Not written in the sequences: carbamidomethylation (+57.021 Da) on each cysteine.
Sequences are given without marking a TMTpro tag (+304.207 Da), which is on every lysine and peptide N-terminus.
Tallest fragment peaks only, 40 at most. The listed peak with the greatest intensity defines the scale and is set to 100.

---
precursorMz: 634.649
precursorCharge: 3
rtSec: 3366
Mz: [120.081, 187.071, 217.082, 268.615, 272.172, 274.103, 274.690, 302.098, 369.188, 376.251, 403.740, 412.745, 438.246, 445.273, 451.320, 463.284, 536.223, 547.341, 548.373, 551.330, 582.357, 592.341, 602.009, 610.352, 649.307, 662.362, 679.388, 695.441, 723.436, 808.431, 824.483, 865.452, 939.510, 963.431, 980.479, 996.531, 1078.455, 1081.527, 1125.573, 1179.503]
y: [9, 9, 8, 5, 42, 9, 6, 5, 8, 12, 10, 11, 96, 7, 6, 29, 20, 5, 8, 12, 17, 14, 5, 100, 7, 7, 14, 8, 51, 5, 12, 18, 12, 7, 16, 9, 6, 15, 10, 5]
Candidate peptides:
1. ASFITDGEQLPS(ph)PR	near certain
PTMs: phosphorylation on S12 | Molecular formula: C74[13C]7H130N19[15N]2O29P | Calculated mass: 1900.9256 Da | Intensity explained: 90% | Backbone bonds with an ion: 11 of 13 | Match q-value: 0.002 | Species: Mus musculus | Measured neutral mass: 1900.925 Da | Residues the ladder does not order: P11-S12, P13-R14
Fragment ions:
272.172,y2
536.223,y4
268.615,y4²⁺
649.307,y5
963.431,y8
1078.455,y9
1179.503,y10
376.251,b1
463.284,b2
610.352,b3
723.436,b4
824.483,b5
939.510,b6
996.531,b7
1125.573,b8
438.246,y4-H3PO4
551.330,y5-H3PO4
679.388,y6-H3PO4
808.431,y7-H3PO4
865.452,y8-H3PO4
980.479,y9-H3PO4
1081.527,y10-H3PO4
445.273,b2-H2O
592.341,b3-H2O
582.357,a3
695.441,a4
187.071,internal GE
217.082,internal TD
274.103,internal TDG
302.098,internal DGE
120.081,immonium F

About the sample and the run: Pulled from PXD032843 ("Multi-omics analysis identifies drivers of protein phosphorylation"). Sample: Mus musculus. Conditions of this sample: strain: Collaborative Cross strains (mixed in multiplex); material: kidney; treatment: fasted 6 hours; extract: Fe-NTA phosphopeptide enrichment; multiplexed samples: male and female mice of 58 Collaborative Cross strains plus pooled reference. enzyme=trypsin. Acquired with HCD fragmentation.